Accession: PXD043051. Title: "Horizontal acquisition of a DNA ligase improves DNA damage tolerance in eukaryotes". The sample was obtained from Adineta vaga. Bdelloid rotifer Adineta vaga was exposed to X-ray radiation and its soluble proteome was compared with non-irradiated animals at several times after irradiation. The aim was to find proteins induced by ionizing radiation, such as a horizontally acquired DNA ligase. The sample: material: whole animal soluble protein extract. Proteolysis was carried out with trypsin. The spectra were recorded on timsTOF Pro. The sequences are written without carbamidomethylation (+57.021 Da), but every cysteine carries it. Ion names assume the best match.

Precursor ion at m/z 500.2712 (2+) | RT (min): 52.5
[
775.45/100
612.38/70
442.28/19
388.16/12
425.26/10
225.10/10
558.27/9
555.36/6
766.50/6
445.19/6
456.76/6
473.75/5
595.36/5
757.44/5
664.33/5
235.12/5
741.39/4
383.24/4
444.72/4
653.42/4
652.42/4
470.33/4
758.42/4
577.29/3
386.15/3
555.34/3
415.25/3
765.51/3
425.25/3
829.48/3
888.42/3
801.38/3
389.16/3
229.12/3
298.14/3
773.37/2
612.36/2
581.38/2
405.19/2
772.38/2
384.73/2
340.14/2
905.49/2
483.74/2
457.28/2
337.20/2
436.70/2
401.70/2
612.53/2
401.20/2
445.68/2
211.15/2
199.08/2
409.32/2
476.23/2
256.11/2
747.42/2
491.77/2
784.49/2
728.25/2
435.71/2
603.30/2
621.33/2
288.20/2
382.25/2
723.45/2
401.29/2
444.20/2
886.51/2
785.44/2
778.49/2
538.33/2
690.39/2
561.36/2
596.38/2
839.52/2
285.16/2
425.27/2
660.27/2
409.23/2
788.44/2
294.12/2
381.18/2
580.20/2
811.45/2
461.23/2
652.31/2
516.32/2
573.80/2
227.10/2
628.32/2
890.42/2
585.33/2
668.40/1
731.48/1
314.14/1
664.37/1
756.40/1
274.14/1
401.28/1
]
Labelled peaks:
442.28: y4
555.36: y5
612.38: y6
775.45: y7
456.76: y8++
225.10: b2
388.16: b3
445.19: b4
558.27: b5
538.33: y5-NH3
595.36: y6-NH3
758.42: y7-NH3
211.15: internal-LP
Possible peptides:
1. SHYGLPLGR (very strong)
PTMs: none; Molecular formula: C45H70N14O12; Calculated monoisotopic mass: 998.5298 Da; Error: -1.9 ppm; Matched intensity: 54%; Bonds covered: 5 of 8; Specificity: one end was not made by the enzyme